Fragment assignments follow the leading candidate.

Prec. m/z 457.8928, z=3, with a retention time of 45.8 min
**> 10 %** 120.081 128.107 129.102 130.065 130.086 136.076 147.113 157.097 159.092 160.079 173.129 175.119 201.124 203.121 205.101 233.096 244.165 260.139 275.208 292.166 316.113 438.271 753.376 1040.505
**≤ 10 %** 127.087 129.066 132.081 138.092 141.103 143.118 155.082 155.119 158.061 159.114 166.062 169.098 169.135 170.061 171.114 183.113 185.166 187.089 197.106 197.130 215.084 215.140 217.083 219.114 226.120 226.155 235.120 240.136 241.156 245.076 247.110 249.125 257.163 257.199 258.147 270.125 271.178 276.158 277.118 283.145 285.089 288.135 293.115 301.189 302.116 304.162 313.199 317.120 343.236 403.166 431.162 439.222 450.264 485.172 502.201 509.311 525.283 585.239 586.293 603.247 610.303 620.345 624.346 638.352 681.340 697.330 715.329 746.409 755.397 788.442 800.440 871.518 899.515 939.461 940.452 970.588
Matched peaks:
m/z 147.113: y1 +K
m/z 275.208: y2 +K
m/z 438.271: y3 +Y
m/z 509.311: y4 +A
m/z 638.352: y5 +E
m/z 753.376: y6 +D
m/z 939.461: y7 +W
m/z 1040.505: y8 +T
m/z 201.124: b2 +VT
m/z 129.102: y1-H2O
m/z 130.086: y1-NH3
m/z 257.199: y2-H2O
m/z 620.345: y5-H2O
m/z 183.113: b2-H2O
m/z 173.129: a2
m/z 316.113: int DEA
m/z 136.076: immonium Y
m/z 159.092: immonium W
Proposed sequence: VTMTWDEAYKK
Certainty: secure
Competing matches: n/a
PTMs: none
Theoretical neutral mass: 1370.6540 Da
Mass error: +1.8 ppm
Bonds covered: 9 of 10
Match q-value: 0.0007
Source protein: Malate dehydrogenase (TDE_2446, Q73JN6)
Protein's organism: Treponema denticola
Precursor neutral mass: 1370.657 Da

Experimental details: Organism(s): Treponema denticola ATCC 35405. Conditions of this sample: strain: ATCC 35405. Digestion enzyme: trypsin. The instrument was Q Exactive, and the fragmentation method was HCD.